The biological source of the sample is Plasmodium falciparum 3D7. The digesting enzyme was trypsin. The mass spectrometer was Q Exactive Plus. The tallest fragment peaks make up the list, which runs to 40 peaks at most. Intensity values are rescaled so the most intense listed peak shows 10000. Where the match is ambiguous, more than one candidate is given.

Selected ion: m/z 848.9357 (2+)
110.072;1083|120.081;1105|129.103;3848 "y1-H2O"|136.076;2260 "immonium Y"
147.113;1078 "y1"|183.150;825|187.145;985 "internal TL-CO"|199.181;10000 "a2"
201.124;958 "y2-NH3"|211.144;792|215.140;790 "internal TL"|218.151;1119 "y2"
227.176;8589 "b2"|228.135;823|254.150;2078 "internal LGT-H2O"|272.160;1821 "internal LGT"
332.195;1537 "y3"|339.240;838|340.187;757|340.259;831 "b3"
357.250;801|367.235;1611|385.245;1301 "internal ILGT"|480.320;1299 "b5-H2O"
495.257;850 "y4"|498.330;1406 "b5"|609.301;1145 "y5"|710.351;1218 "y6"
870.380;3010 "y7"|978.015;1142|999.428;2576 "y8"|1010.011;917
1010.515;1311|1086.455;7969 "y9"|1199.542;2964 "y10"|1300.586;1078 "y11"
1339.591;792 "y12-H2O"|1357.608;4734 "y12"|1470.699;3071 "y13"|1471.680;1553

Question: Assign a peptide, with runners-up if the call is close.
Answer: IILGTLSEC(cam)TNYNAK
Confidence: high, 99%

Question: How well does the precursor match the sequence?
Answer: +3.9 ppm, based on a calculated m/z of 848.9324.

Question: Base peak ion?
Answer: The ion at m/z 199.181 is a2, corresponding to the first 2 residues (II), charge 1+, minus CO.